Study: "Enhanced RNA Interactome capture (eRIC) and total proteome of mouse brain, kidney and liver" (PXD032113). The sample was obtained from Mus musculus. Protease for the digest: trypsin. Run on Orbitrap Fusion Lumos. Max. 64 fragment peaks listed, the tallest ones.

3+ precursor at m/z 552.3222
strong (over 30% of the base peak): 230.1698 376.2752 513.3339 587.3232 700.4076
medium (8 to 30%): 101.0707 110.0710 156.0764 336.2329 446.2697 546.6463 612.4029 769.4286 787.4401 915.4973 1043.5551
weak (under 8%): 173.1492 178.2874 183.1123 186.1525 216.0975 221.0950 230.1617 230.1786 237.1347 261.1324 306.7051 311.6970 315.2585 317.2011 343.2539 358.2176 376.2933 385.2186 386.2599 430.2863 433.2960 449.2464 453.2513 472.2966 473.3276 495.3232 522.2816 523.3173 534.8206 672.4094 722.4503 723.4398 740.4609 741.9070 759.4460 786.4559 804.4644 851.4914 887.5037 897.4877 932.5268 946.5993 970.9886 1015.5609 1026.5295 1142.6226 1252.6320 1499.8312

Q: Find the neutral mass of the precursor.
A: From (m/z − 1.00728) × 3 we get 1653.945 Da.

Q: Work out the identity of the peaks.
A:
y(1) +K[TMT6plex]: 376.2752
y(2) +H: 513.3339
y(3) +V: 612.4029
y(3)++: 306.7051
y(4) +Q: 740.4609
y(7)++ +LSQ: 534.8206
b(1) +[TMT6plex]-I: 343.2539
b(2) +E: 472.2966
b(3) +D: 587.3232
b(4) +L: 700.4076
b(5) +S: 787.4401
b(6) +Q: 915.4973
b(7) +Q: 1043.5551
b(8) +V: 1142.6226
y(2)-H2O: 495.3232
y(4)-H2O: 722.4503
y(4)-NH3: 723.4398
y(5)-NH3: 851.4914
b(5)-H2O: 769.4286
b(6)-H2O: 897.4877
b(7)-NH3: 1026.5295
a(1): 315.2585
a(4): 672.4094
a(5): 759.4460
a(6): 887.5037
a(7): 1015.5609
prec-NH3+++: 546.6463
SQ internal: 216.0975
VH internal: 237.1347
imm. Q: 101.0707
imm. H: 110.0710
cleaved tag: 230.1698

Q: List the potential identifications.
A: [TMT6plex]-IEDLSQQVHK[TMT6plex]
Confidence: 0.99

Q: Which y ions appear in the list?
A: y1, y2, y3, y4 and y7.

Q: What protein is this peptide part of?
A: NAC-alpha domain-containing protein 1 (Nacad, Q5SWP3), residues 1412 to 1421.

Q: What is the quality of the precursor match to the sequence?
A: Calc. m/z 552.3225, error -0.5 ppm.

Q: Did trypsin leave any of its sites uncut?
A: No site was missed.